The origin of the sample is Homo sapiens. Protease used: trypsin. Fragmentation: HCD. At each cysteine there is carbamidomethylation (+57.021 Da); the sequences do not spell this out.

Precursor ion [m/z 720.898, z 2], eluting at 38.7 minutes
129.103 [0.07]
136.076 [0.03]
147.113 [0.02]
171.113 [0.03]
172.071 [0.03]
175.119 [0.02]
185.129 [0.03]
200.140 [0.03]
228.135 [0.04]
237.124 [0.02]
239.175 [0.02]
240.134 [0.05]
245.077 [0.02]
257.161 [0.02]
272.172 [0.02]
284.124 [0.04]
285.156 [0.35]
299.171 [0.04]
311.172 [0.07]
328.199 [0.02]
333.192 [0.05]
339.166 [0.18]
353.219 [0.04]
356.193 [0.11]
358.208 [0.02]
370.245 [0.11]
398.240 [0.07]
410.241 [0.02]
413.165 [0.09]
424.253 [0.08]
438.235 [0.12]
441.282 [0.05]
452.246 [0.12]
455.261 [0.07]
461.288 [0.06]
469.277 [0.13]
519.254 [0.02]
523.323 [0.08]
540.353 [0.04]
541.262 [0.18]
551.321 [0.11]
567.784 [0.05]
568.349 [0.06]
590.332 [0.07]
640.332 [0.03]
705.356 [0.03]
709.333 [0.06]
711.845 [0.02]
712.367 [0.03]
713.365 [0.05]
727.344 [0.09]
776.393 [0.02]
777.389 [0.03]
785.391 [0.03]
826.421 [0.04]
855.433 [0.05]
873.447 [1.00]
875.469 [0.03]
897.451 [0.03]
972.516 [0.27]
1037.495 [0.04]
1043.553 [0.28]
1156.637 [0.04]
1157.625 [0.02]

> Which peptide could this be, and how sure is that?
LGNLAVPADEKWK (almost certain)

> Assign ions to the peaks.
y1+ +K (147.11), y2+ +W (333.19), y3+ +K (461.29), y4+ +E (590.33), y5+ +D (705.36), y6+ +A (776.39), y7+ +P (873.45), y8+ +V (972.52), y9+ +A (1043.55), y10+ +L (1156.64), b2+ +LG (171.11), b3+ +N (285.16), b4+ +L (398.24), b5+ +A (469.28), b6+ +V (568.35), y1-H2O+ (129.10), y7-H2O+ (855.43), b5-NH3+ (452.25), b6-NH3+ (551.32), a3+ (257.16), a4+ (370.25), a5+ (441.28), a6+ (540.35), internal GN (172.07), internal LA (185.13), internal NL-CO (200.14), internal NL (228.14), internal DE (245.08), internal PAD (284.12), internal NLA (299.17), internal GNLA (356.19), internal PADE (413.17), internal PADEK (541.26), internal PADEKW (727.34)

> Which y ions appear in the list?
y1, y2, y3, y4, y5, y6, y7, y8, y9 and y10.

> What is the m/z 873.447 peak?
The m/z 873.447 peak is y7+, meaning the last 7 residues (PADEKWK), charge 1+.

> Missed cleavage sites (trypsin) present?
Cleavage was missed after K11, for a total of 1.